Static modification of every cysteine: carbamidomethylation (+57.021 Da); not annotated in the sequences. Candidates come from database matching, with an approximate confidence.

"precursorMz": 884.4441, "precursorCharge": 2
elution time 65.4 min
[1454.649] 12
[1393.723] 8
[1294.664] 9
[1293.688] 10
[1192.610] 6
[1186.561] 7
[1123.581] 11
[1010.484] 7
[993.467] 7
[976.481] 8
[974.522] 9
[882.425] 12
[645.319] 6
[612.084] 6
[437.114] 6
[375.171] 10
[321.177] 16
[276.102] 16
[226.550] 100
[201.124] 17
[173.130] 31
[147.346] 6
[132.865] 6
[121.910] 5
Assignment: SLLDSELQNGNYISSK, highly likely, 90%
Modified residues: none
Formula: C75H122N20O29
Monoisotopic mass: 1766.8687 Da
Matched intensity: 36%
Backbone bonds with an ion: 6 of 15
Source protein: Glutamate synthase [NADH] (FOMPIDRAFT_1044546, S8ELY4)
Location: 1907-1922
Measured neutral mass: 1766.874 Da
Residues whose order the peaks leave open: S1-L2, D4-E6, N9-I13, S14-K16
Peak annotations: 321.177: y3 | 882.425: y8 | 1010.484: y9 | 1123.581: y10 | 1454.649: y13 | 201.124: b2 | 645.319: b6 | 993.467: y9-NH3 | 173.130: a2

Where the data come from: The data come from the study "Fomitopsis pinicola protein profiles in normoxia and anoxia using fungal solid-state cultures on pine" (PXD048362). The sample derives from Fomitopsis pinicola. Protease used: trypsin. Spectrometer: Orbitrap Exploris 480.